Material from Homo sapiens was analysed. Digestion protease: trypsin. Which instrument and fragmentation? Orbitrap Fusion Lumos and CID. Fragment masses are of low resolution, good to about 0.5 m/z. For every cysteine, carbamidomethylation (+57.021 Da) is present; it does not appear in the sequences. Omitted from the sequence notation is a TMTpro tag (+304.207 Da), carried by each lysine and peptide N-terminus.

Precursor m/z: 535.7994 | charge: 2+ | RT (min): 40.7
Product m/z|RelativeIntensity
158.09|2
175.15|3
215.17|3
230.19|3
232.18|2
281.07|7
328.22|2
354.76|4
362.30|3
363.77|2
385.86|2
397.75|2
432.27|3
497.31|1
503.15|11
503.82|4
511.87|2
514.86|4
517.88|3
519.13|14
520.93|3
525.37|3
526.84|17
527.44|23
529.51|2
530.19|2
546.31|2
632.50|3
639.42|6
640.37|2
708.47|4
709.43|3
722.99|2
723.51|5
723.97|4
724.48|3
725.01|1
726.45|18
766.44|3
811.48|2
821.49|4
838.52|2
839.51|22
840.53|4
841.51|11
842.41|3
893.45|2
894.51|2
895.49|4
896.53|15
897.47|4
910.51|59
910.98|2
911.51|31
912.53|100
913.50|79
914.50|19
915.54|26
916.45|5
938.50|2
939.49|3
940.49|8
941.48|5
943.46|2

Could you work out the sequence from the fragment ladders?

The precursor at m/z 535.7994 with charge 2+ has a neutral mass of 1069.584 Da.

In the y series, reading runs from the C-terminus and begins at water plus a proton (19.018):
y1 175.15: +156.13 = R
y2 232.18: +57.03 = G
y4 432.27: +200.09 = possibly A + E, or L/I + S, or T + V
From the final y ion to the full peptide (MH+): 638.32 = unidentified residues

b series, reading in from the N-terminus, initial value a proton (1.007):
b1 362.30: +361.29 = G with the terminal +304.21
b2 525.37: +163.07 = Y
b3 639.42: +114.05 = N
b4 726.45: +87.03 = S
b5 839.51: +113.06 = L/I
b6 896.53: +57.02 = G
The last b ion falls 156.05 short of MH+ minus water, which corresponds to R

The matched peptide is GYNSIGR, calculated mass 1069.584 Da. The mass differences alone cannot distinguish L from I.

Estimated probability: 0.99
Assigned peaks: 175.15 [y1] | 215.17 [y2-NH3] | 232.18 [y2] | 362.30 [b1] | 432.27 [y4] | 525.37 [b2] | 526.84 [prec-H2O(2+)] | 639.42 [b3] | 640.37 [b3 M+1] | 708.47 [b4-H2O] | 726.45 [b4] | 811.48 [a5] | 821.49 [b5-H2O] | 839.51 [b5] | 840.53 [b5 M+1] | 896.53 [b6] | 897.47 [b6 M+1]